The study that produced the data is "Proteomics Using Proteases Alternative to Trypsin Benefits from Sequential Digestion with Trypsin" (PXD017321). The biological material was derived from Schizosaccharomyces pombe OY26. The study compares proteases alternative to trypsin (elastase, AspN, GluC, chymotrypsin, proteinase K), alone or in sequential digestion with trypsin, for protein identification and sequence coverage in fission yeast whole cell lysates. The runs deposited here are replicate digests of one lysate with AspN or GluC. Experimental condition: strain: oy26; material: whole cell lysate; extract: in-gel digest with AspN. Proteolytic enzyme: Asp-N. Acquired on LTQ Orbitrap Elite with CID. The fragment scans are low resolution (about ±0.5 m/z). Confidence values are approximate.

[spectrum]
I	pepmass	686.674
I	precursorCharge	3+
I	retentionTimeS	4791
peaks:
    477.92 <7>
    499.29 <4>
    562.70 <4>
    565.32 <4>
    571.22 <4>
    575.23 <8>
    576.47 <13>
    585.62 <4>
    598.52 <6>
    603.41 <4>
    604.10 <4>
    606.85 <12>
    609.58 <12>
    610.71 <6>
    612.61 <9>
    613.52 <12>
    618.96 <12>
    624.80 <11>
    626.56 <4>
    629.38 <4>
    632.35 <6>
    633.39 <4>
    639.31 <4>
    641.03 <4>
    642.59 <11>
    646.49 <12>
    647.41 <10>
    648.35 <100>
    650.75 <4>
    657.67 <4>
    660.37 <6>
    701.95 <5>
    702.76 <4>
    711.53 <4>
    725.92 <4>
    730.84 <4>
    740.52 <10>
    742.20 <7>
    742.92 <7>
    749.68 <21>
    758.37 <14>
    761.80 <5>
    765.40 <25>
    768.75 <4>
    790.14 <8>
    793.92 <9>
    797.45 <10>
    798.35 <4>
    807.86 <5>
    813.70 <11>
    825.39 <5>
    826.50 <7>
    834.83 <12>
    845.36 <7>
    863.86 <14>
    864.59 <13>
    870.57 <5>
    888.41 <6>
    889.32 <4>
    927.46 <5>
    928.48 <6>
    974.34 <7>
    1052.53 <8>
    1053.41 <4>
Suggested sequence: DSETKQTVRYFKPSWW
Confidence: 99%
Alternative assignments: none
Chemical formula: C96H136N24O27 | Explained intensity: 34% | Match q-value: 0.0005 | Neutral mass: 2057.000 Da
Identified fragments: y15³⁺ (648.35); y11²⁺ (749.68); y13²⁺ (863.86); y13³⁺ or y8-H2O²⁺ (576.47); b14²⁺ (834.83); y12²⁺ (813.70); y4 (575.23); b7 (790.14); y3 (477.92)